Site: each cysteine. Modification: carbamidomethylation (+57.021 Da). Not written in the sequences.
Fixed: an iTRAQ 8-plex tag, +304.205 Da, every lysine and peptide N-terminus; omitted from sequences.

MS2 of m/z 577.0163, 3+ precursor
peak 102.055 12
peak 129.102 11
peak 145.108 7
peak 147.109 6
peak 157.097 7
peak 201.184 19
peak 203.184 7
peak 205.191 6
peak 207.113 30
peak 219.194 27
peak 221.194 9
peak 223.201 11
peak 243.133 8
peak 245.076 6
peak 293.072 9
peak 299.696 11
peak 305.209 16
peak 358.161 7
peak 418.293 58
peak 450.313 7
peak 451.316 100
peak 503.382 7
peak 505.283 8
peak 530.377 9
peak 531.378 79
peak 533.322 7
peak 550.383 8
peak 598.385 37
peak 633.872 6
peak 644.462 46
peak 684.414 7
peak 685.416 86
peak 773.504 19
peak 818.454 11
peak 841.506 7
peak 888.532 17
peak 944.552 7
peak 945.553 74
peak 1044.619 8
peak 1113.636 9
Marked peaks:
- y1, 451.316
- y3, 685.416
- b2, 531.378
- b6, 945.553
- b1, 418.293
- b3, 644.462
- y2, 598.385
- b4, 773.504
- b5, 888.532
- cleaved tag, 305.209
- Imm-E, 102.055
- y2²⁺, 299.696
- int. GV-CO, 129.102
- b8-H2O, 1113.636
- b7, 1044.619
- int. LE, 243.133
- int. LED, 358.161
- y5, 841.506
- int. GV, 157.097
- a2, 503.382
- int. ED, 245.076
Ranked matches:
#1 LILEDGVSFK 0.99
Modified residues: only the fixed ones | Monoisotopic mass: 1728.0283 Da | Explained intensity: 76% | Bonds covered: 9 of 9 | Measured neutral mass: 1728.027 Da | Order taken from the database: none

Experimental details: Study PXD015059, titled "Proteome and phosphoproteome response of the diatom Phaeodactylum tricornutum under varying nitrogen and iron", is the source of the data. The material is from Phaeodactylum tricornutum. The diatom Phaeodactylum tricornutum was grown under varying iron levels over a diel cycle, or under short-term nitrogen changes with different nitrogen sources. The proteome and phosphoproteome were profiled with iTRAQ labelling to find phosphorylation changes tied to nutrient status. Cleaved with trypsin. Note that the instrument was LTQ Orbitrap Velos.